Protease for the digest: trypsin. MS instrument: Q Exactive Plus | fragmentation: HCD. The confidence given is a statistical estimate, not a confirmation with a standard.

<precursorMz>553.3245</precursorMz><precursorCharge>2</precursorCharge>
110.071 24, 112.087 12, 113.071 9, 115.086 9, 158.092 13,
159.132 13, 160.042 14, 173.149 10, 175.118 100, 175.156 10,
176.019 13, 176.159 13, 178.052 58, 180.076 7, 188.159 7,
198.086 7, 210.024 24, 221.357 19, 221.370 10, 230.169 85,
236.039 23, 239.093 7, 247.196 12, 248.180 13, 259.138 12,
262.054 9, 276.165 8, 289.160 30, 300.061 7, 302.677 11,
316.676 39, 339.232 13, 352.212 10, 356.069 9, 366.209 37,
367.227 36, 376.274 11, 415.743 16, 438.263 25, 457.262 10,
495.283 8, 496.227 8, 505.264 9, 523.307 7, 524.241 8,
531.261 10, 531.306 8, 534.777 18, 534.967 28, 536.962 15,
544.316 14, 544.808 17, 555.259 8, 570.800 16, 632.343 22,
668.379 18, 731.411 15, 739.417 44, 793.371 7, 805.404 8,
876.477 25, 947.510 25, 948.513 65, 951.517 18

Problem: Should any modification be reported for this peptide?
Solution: Yes, record a TMT 6/10/11-plex tag on the N-terminus.

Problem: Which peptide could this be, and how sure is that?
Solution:
* [+229.1629]-HAGHVVTR: 99%

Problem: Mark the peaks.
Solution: 175.118 -> y1 +R | 276.165 -> y2 +T | 668.379 -> y6 | 739.417 -> y7 +A | 367.227 -> b1 +[+229.1629]-H | 438.263 -> b2 +A | 495.283 -> b3 +G | 632.343 -> b4 +H | 316.676 -> b4++ | 731.411 -> b5 +V | 366.209 -> b5++ | 415.743 -> b6++ +V | 158.092 -> y1-NH3 | 259.138 -> y2-NH3 | 457.262 -> b7-H2O++ | 339.232 -> a1 | 544.316 -> precursor-H2O++ | 544.808 -> precursor-NH3++ | 110.071 -> Imm-H | 112.087 -> Imm-R-NH3 | 230.169 -> tag ion

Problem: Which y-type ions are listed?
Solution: y1, y2, y6 and y7.

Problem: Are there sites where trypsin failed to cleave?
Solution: None.

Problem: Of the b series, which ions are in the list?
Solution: b1, b2, b3, b4, b5 and b6.